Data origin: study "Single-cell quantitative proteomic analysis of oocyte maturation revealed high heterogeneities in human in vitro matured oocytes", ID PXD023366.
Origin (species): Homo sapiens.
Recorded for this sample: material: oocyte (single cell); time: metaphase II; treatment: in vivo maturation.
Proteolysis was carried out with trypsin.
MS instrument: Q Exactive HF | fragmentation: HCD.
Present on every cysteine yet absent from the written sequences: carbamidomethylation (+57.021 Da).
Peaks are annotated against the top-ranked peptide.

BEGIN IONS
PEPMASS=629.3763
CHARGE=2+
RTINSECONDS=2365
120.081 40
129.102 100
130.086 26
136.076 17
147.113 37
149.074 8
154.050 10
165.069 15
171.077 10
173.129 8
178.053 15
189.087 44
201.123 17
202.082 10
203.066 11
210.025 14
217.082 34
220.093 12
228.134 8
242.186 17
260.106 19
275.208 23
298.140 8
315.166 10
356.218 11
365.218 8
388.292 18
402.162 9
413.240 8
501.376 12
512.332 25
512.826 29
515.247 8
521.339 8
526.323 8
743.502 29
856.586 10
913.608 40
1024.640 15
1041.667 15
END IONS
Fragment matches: [(147.113, "y1"), (275.208, "y2"), (388.292, "y3"), (501.376, "y4"), (743.502, "y6"), (856.586, "y7"), (913.608, "y8"), (1041.667, "y9"), (521.339, "y9++"), (217.082, "b2"), (402.162, "b4"), (515.247, "b5"), (129.102, "y1-H2O"), (130.086, "y1-NH3"), (1024.640, "y9-NH3"), (512.332, "y9-H2O++"), (512.826, "y9-NH3++"), (189.087, "a2"), (242.186, "LK internal"), (356.218, "LIE internal"), (413.240, "GLIE internal")]
Peptide: SEQGLIEILKK, 99%
Modifications: none | Elemental formula: C56H100N14O18 | Calculated mass: 1256.7340 Da | Error: +3.2 ppm | Matched intensity: 68% | Protein: Programmed cell death protein 5 (PDCD5, O14737) | Position in protein: 88-98 | Taxon: Homo sapiens | Cleavage: one end was not made by the enzyme | Order not fixed by the main ion series: S1-E2, I6-E7